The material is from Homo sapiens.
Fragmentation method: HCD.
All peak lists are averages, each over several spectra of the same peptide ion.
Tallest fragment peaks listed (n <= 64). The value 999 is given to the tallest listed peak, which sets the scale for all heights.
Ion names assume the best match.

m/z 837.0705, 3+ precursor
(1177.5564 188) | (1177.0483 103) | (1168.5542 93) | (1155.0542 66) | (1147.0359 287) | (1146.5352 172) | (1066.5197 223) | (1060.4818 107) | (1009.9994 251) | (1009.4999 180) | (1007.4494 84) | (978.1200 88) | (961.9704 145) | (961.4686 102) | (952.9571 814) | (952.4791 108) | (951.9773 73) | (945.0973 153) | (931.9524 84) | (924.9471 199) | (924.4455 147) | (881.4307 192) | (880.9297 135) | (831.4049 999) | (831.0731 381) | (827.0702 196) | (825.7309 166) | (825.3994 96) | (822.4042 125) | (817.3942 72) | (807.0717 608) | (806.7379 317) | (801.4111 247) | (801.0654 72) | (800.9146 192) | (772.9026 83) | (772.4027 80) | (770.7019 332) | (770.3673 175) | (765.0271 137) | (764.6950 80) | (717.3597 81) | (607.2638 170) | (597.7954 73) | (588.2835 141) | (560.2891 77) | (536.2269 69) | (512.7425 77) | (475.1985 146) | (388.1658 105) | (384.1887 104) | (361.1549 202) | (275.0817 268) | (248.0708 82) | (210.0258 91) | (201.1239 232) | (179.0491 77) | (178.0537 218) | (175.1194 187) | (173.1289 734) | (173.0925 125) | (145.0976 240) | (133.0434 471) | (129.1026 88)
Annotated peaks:
175.1194,y1
536.2269,y5
607.2638,y6
512.7425,y10^2
597.7954,y12^2
961.4686,y19^2
1155.0542,y22^2
770.3673,y22^3
201.1239,b2
361.1549,b3
475.1985,b4
588.2835,b5
951.9773,b18^2
1007.4494,y10-17
1177.5564,y12-17
772.4027,y15-17^2
800.9146,y16-17^2
880.9297,y17-17^2
924.4455,y18-17^2
952.9571,y19-17^2
1009.4999,y20-17^2
1066.5197,y21-17^2
1146.5352,y22-17^2
173.1289,a2
560.2891,a5
831.0731,parent-18^3
831.4049,parent-17^3
248.0708,internal SC[Carbamidomethyl]
275.0817,internal C[Carbamidomethyl]N
388.1658,internal LC[Carbamidomethyl]N
133.0434,immonium C(cam)
770.7019,y22^3 iso1
772.9026,y15-17^2 iso1
801.4111,y16-17^2 iso1
881.4307,y17-17^2 iso1
924.9471,y18-17^2 iso1
952.4791,b18^2 iso1
961.9704,y19^2 iso1
1009.9994,y20-17^2 iso1
1147.0359,y22-17^2 iso1
Leading candidate: SLC[Carbamidomethyl]NLGSC[Carbamidomethyl]GPRIAVGGFRAGSC[Carbamidomethyl]GR
Estimated probability: 90%
Backbone bonds with an ion: 9 of 23; Order taken from the database: S1-L2, G6-I12, A13-V14, G15-R18, G20-G23